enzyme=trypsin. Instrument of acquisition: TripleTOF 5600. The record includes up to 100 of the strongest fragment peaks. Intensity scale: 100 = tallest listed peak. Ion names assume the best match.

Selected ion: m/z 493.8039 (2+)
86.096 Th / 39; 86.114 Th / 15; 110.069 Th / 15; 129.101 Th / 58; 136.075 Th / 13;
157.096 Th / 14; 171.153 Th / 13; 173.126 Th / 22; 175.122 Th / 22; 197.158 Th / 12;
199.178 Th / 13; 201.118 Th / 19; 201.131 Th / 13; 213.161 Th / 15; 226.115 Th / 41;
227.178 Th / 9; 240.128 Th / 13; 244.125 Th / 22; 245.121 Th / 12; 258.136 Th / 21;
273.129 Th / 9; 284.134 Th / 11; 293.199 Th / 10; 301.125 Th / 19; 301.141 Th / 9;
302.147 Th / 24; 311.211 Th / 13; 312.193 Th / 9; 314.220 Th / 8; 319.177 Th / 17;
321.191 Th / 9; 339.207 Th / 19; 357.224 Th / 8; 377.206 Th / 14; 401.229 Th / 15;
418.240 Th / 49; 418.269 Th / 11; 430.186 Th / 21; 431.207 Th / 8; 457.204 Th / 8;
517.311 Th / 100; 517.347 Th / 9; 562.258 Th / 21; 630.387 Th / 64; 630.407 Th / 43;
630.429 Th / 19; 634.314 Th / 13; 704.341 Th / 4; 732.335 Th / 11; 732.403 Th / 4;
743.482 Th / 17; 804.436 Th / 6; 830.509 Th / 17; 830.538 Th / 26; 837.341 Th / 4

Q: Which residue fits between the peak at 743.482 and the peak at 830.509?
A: Observed 87.027, residue mass 87.032, matched to serine (S).

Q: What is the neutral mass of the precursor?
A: Using (m/z − 1.00728) × 2, the mass is 985.593 Da.

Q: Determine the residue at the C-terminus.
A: Arginine [R].

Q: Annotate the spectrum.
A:
175.122  y_1 +R
319.177  y_3 +GS
418.240  y_4 +V
517.311  y_5 +V
630.387  y_6 +I
743.482  y_7 +L
830.509  y_8 +S
157.096  b_2 +GV
244.125  b_3 +S
245.121  y_2-NH3
302.147  y_3-NH3
226.115  b_3-H2O
339.207  b_4-H2O
129.101  a_2
213.161  internal IV
86.096  Imm-L/I

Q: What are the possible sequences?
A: GVSLIVVGSR (prob. 0.99)